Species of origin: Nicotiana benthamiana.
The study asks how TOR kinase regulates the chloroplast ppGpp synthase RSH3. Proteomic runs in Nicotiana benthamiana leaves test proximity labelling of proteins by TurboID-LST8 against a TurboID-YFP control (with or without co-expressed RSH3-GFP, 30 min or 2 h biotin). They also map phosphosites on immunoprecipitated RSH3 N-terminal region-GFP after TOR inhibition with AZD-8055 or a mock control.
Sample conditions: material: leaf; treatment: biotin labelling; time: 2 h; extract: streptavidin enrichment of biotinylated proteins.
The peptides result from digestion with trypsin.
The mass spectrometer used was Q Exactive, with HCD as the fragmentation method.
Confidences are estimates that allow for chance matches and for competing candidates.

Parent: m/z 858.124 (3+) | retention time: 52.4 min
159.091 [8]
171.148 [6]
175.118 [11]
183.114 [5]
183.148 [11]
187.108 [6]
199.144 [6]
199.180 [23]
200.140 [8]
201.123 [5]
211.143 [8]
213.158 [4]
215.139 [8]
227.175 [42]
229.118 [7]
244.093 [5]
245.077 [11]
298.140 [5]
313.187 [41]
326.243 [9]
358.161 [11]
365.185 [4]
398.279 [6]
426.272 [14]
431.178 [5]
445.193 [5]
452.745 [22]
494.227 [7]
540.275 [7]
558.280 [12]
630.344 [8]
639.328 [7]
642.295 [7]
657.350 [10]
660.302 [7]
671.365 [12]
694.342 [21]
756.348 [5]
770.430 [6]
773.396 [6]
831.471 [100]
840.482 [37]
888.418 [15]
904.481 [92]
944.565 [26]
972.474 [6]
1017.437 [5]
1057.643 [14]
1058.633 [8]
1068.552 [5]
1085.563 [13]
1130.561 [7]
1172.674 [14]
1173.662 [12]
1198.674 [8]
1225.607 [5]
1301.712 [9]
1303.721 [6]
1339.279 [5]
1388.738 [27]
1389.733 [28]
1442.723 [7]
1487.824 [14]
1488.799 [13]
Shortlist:
1) VVNIPNSM[Oxidation]TILDELLPISIEM[Oxidation]AK (very strong)
Monoisotopic mass: 2571.3540 Da | Share of listed intensity explained: 38% | Bonds covered: 11 of 22 | Observed mass: 2571.350 Da | Order not shown by the fragments: P5-T9, L11-D12, P16-I17, S18-I19, M21-K23
Fragment annotation: 171.148: a2, 199.144: b2, 200.140: y2-H2O, 201.123: y2-NH3, 313.187: b3, 358.161: int LDE, 365.185: y3, 398.279: a4, 426.272: b4, 452.745: y8(2+), 494.227: y4, 630.344: y11(2+), 660.302: int PNSM[Oxidation]TI, 694.342: y6, 840.482: y8-CH4SO, 904.481: y8, 972.474: b9, 1068.552: b10-NH3, 1085.563: b10, 1442.723: b13, 1487.824: y13
Likely co-fragmented peptide: LLVSEDLLPFGELLR (2+), giving 175.118: y1, 227.175: b2, 326.243: b3, 770.430: b7, 831.471: y7, 1057.643: y9, 1172.674: y10, 1301.712: y11, 1388.738: y12